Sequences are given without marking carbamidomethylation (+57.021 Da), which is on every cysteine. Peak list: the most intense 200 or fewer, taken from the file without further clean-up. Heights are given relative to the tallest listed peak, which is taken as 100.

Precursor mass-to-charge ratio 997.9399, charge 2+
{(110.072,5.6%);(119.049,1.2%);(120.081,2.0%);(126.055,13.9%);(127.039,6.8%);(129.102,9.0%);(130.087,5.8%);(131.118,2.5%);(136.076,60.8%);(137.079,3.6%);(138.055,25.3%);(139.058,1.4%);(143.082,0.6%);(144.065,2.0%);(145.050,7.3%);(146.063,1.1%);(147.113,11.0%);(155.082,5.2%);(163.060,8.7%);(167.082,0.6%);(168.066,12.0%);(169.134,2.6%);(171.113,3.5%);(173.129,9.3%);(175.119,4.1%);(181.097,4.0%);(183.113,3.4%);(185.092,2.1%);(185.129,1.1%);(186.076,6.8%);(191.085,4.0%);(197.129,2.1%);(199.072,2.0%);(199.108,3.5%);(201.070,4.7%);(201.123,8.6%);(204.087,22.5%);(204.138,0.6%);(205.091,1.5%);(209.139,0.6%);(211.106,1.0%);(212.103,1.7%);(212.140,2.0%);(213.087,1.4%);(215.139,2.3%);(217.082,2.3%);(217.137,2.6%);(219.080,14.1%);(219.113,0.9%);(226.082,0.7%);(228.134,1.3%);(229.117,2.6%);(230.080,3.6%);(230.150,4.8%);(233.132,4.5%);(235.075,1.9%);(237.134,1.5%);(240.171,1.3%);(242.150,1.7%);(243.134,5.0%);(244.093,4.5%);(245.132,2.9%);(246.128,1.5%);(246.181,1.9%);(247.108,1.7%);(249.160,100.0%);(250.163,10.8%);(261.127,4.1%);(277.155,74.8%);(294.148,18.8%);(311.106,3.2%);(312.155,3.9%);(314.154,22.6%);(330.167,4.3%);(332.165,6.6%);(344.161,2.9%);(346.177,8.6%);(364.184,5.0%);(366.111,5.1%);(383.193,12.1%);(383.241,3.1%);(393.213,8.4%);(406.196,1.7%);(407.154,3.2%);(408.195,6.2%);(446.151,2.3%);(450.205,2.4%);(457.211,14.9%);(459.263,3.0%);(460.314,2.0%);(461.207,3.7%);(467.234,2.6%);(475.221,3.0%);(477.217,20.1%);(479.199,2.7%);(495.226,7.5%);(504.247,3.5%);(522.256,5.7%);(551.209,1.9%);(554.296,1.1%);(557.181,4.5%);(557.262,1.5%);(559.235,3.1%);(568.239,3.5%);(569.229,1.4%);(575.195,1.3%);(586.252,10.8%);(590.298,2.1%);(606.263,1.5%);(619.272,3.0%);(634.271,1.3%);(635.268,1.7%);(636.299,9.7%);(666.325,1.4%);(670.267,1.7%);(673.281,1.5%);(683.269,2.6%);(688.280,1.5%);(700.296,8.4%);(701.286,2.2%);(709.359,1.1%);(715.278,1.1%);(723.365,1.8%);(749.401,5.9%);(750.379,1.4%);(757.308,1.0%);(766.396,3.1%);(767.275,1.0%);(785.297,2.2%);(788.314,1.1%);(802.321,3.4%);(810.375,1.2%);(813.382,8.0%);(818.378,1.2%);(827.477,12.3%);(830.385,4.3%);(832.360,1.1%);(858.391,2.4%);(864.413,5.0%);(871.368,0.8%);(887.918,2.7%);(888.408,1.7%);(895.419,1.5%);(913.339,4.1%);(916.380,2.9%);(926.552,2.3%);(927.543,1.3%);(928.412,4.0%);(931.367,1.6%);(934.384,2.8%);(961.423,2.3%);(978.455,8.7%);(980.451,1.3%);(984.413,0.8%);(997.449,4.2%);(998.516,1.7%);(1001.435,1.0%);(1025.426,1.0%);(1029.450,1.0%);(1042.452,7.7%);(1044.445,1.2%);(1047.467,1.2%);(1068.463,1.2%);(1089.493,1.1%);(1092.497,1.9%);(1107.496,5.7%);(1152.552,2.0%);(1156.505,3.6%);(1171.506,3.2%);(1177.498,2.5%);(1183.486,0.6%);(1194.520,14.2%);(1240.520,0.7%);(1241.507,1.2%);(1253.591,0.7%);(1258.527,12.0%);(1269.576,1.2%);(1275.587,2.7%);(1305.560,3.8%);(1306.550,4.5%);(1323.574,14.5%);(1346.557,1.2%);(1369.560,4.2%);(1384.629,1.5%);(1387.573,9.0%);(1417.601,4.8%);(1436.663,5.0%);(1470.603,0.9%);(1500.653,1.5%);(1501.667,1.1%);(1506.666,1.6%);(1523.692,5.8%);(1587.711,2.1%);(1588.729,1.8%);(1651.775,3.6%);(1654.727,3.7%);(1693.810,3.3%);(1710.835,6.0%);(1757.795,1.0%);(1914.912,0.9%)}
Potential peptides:
* YIMSIESENDLNEYM[Oxidation]K (very strong)
PTMs: oxidation on M15 | Monoisotopic mass: 1993.8649 Da | Error: +0.2 ppm | Intensity explained: 61% | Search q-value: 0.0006 | Order taken from the database: Y1-I2
Fragment annotation: 147.113 [y1]; 294.148 [y2]; 457.211 [y3]; 586.252 [y4]; 700.296 [y5]; 813.382 [y6]; 928.412 [y7]; 1042.452 [y8]; 1171.506 [y9]; 1258.527 [y10]; 1387.573 [y11]; 1500.653 [y12]; 277.155 [b2]; 408.195 [b3]; 495.226 [b4]; 129.102 [y1-H2O]; 130.087 [y1-NH3]; 230.150 [y2-CH4SO]; 393.213 [y3-CH4SO]; 522.256 [y4-CH4SO]; 568.239 [y4-H2O]; 569.229 [y4-NH3]; 636.299 [y5-CH4SO]; 683.269 [y5-NH3]; 864.413 [y7-CH4SO]; 978.455 [y8-CH4SO]; 1025.426 [y8-NH3]; 1107.496 [y9-CH4SO]; 1194.520 [y10-CH4SO]; 1240.520 [y10-H2O]; 1241.507 [y10-NH3]; 1323.574 [y11-CH4SO]; 1369.560 [y11-H2O]; 1436.663 [y12-CH4SO]; 1523.692 [y13-CH4SO]; 1654.727 [y14-CH4SO]; 477.217 [b4-H2O]; 590.298 [b5-H2O]; 249.160 [a2]; 467.234 [a4]; 173.129 [int. SI-CO]; 183.113 [int. SI-H2O]; 191.085 [int. MS-CO]; 199.072 [int. ES-H2O]; 201.070 [int. MS-H2O]; 201.123 [int. SI]; 215.139 [int. IE-CO]; 217.082 [int. ES]; 217.137 [int. IM-CO]; 219.080 [int. MS]; 226.082 [int. EN-H2O]; 228.134 [int. LN]; 229.117 [int. DL]; 243.134 [int. IE]; 244.093 [int. EN]; 245.132 [int. IM]; 311.106 [int. YM[Oxidation]]; 312.155 [int. SIE-H2O]; 314.154 [int. IMS-H2O]; 330.167 [int. SIE]; 332.165 [int. IMS]; 407.154 [int. NEY]; 446.151 [int. SEND]; 461.207 [int. MSIE]; 136.076 [Imm-Y]; 137.079 [Imm-Y isotope]; 250.163 [a2 isotope]; 1501.667 [y12 isotope]

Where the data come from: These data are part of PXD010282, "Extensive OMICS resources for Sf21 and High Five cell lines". Species in the dataset: Spodoptera frugiperda and Trichoplusia ni. Experimental condition: strain: Sf21; material: cells; extract: tryptic peptides, high pH reversed-phase prefractionated; method: MaxQuant Andromeda peak list, HCD FTMS. The digesting enzyme was trypsin. Multiply charged fragments may be listed at their singly charged m/z, since the data were charge-deconvoluted.